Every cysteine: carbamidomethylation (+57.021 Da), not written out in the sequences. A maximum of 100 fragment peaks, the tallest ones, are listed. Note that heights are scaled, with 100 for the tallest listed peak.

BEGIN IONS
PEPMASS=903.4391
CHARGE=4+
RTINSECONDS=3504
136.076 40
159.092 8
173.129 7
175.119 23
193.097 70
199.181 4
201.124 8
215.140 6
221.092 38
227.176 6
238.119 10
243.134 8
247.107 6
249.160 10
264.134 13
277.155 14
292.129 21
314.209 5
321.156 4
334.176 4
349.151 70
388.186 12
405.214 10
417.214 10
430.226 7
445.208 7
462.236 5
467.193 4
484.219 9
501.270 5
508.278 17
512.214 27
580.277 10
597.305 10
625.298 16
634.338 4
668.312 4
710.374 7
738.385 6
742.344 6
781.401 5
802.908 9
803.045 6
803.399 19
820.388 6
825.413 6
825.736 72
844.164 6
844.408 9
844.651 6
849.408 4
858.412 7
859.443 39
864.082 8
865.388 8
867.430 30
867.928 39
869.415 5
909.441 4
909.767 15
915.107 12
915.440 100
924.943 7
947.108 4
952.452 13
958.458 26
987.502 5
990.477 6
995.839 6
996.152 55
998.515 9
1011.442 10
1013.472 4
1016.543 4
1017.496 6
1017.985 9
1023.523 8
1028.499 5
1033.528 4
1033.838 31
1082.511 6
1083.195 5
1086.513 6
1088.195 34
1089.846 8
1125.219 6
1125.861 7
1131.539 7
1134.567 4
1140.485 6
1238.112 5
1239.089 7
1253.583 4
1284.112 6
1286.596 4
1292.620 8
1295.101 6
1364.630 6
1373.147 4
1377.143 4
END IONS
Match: GYQYLLEPGDFRHWNEWGAFQ[Deamidated]PQMQSLRR (highly likely, 85%)
Modified residues: deamidation on Q21; Chemical formula: C165H232N46O45S; Precursor error: +7.5 ppm; Cleavages seen: 16 of 28; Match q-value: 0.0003; Organism: Homo sapiens
Marked peaks:
| m/z | ion |
|---|---|
| 175.119 | y1 |
| 508.278 | y8 2+ |
| 710.374 | y12 2+ |
| 803.399 | y13 2+ |
| 867.928 | y14 2+ |
| 924.943 | y15 2+ |
| 1017.985 | y16 2+ |
| 1086.513 | y17 2+ |
| 1238.112 | y19 2+ |
| 825.736 | y19 3+ |
| 864.082 | y20 3+ |
| 915.440 | y22 3+ |
| 958.458 | y23 3+ |
| 996.152 | y24 3+ |
| 1033.838 | y25 3+ |
| 1088.195 | y26 3+ |
| 221.092 | b2 |
| 349.151 | b3 |
| 512.214 | b4 |
| 625.298 | b5 |
| 738.385 | b6 |
| 867.430 | b7 |
| 998.515 | y8-NH3 |
| 1286.596 | y20-H2O 2+ |
| 849.408 | b7-H2O |
| 193.097 | a2 |
| 321.156 | a3 |
| 484.219 | a4 |
| 597.305 | a5 |
| 173.129 | int SL-CO |
| 199.181 | int LL-CO |
| 201.124 | int SL |
| 215.140 | int LE-CO |
| 227.176 | int LL |
| 243.134 | int LE |
| 249.160 | int YL-CO |
| 264.134 | int YQ-CO |
| 277.155 | int YL |
| 292.129 | int YQ |
| 405.214 | int QYL |
| 445.208 | int AFQ[Deamidated]P |
| 136.076 | immonium Y |
| 159.092 | immonium W |

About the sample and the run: Organism: Homo sapiens. Experimental condition: material: lens fiber cells; extract: urea-soluble fraction; lens region: inner nucleus. Protease for the digest: trypsin. Measured on Q Exactive (HCD).